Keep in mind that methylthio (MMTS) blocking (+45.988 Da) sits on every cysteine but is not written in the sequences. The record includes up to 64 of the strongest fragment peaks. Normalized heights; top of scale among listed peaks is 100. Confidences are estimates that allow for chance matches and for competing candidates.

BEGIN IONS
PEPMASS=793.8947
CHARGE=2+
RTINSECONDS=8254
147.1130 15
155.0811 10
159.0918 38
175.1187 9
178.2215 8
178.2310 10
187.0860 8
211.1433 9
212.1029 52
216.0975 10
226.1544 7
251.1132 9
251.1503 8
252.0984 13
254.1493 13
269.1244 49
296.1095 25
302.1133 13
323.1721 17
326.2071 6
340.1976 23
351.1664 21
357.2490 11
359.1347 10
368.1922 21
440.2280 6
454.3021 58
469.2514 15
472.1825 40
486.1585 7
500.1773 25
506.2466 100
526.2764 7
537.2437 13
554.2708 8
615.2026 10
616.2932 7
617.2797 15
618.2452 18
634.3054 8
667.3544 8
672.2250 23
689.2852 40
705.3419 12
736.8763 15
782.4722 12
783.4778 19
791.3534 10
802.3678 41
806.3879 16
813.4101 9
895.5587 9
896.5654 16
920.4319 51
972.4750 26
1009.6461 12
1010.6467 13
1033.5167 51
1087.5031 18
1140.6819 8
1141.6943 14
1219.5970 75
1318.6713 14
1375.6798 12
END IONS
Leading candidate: NPGVWLNTAQPLCK, firm, 99%
PTMs: only the fixed ones
Molecular formula: C70H111N19O19S2
Theoretical neutral mass: 1585.7745 Da
Mass error: +0.2 ppm
Cleavages seen: 12 of 13
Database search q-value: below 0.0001
Measured neutral mass: 1585.775 Da
Order taken from the database: P11-L12
What each peak is: 147.1130 y1, 155.0811 int PG, 159.0918 W immonium, 211.1433 int PL, 212.1029 b2, 216.0975 int NT, 251.1132 b3-H2O, 252.0984 b3-NH3, 254.1493 int PGV, 269.1244 b3, 296.1095 y2, 340.1976 a4, 351.1664 b4-NH3, 368.1922 b4, 440.2280 int PGVW, 506.2466 y4, 526.2764 a5, 537.2437 b5-NH3, 554.2708 b5, 617.2797 y5-NH3, 634.3054 y5, 667.3544 b6, 705.3419 y6, 736.8763 y13(2+), 806.3879 y7, 920.4319 y8, 1033.5167 y9, 1219.5970 y10, 1318.6713 y11, 1375.6798 y12
Looks chimeric with: ASTNAMLISAGLPPLK, 2+, precursor 792.45. Ions: 357.2490 y3, 454.3021 y4, 782.4722 y8, 895.5587 y9

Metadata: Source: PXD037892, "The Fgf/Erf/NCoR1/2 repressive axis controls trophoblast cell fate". The biological material was derived from Mus musculus. Sample conditions: strain: TSGFP trophoblast stem cell line; material: trophoblast stem cells; genotype: Tbl1x-3xFlag overexpression; treatment: PD0325901; dose: 3 µM; extract: anti-FLAG co-immunoprecipitation of nuclear extract, on-bead digest; method: Orbitrap Fusion Lumos. Digestion of the proteins employed trypsin. The fragments were produced by HCD.